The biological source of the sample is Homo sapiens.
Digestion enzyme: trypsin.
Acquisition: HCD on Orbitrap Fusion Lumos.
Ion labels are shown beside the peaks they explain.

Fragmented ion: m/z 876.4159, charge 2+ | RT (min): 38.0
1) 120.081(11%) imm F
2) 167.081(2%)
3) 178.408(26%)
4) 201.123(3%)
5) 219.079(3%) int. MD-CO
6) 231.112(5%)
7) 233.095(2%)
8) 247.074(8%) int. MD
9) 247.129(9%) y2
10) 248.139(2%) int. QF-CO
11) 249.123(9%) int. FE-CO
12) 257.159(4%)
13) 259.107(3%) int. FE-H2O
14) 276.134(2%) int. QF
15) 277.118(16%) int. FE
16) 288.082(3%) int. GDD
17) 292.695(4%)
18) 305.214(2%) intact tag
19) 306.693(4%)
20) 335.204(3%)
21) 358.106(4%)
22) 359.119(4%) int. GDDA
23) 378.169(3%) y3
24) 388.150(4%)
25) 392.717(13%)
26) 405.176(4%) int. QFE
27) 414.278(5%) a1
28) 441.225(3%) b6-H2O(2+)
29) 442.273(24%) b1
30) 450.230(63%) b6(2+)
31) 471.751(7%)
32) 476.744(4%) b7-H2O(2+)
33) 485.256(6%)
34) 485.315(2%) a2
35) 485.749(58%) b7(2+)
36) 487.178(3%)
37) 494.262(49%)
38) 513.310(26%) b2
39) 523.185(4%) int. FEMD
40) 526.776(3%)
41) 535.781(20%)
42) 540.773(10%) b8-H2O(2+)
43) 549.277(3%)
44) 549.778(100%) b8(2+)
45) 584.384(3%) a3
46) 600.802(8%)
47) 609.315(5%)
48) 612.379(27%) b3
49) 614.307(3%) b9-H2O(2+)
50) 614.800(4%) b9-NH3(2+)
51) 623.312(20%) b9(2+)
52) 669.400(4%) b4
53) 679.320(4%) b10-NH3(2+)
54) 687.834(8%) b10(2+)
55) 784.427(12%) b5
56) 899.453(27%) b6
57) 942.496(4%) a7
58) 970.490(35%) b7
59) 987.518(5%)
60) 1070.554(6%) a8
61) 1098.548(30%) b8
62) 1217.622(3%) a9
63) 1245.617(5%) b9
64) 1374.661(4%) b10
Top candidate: [TMTpro]-HAVGDDAQFEMDI (firm, 99%)
Modified residues: a TMTpro tag on the N-terminus; Formula: C69[13C]7H115N17[15N]2O26S; Calculated mass: 1750.8157 Da; Intensity explained: 76%; Bonds covered: 11 of 12; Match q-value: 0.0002; From protein: Eukaryotic translation initiation factor 4E-binding protein 2 (EIF4EBP2, Q13542); Protein positions: 108-120; Organism: Homo sapiens; Observed mass: 1750.817 Da; Residues the ladder does not order: D12-I13